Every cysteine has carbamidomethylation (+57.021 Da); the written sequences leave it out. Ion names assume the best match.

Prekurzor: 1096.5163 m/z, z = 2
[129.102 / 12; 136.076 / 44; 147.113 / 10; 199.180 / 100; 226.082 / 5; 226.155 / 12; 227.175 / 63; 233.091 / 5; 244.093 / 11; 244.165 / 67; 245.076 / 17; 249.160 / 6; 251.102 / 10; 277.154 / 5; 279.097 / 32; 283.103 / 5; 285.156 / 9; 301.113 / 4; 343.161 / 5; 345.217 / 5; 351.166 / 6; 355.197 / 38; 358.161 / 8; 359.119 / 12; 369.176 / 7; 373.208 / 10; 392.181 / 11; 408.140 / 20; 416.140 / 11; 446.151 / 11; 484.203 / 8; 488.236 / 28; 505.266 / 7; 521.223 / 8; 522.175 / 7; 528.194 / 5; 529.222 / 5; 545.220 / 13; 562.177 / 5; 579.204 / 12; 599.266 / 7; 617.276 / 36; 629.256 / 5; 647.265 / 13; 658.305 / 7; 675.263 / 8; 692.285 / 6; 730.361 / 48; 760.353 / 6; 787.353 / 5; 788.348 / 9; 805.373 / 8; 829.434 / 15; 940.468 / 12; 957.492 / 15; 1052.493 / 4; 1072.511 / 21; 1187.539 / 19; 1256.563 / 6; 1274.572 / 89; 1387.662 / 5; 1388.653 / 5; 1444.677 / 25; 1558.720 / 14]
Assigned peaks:
129.102 y1-H2O
136.076 Y immonium
147.113 y1
199.180 a2
226.082 int EN-H2O
226.155 y2-H2O
227.175 b2
244.093 int EN
244.165 y2
245.076 int DE
249.160 int IY-CO
251.102 int YD-CO
277.154 int IY
279.097 int YD
283.103 int ENG-H2O
285.156 int NGI
301.113 int ENG
343.161 int DQV
355.197 y3-H2O
358.161 int LED
359.119 int DEN
373.208 y3
392.181 int IYD
408.140 int YDE
416.140 int DENG
446.151 int SDDQ
488.236 y4
505.266 b4
521.223 int IYDE
599.266 y5-H2O
617.276 y5
730.361 y6
788.348 b7-NH3
805.373 b7
829.434 y7
940.468 y8-NH3
957.492 y8
1072.511 y9
1187.539 y10
1256.563 y11-H2O
1274.572 y11
1387.662 y12
1444.677 y13
1558.720 y14
Proposed sequence: IIYDENGISDDQVLEDEPK [0.99]
PTMs: none
Precursor error: +0.6 ppm
Matched intensity: 87%
Order not shown by the fragments: Y3-D4

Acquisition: The study's record names Spodoptera frugiperda and Trichoplusia ni. Conditions of this sample: strain: Sf21; material: cells; extract: tryptic peptides, high pH reversed-phase prefractionated; method: MaxQuant Andromeda peak list, HCD FTMS. The protein sample was treated with trypsin for digestion. Processing: isotope clusters collapsed and converted to charge 1; other peaks left as measured.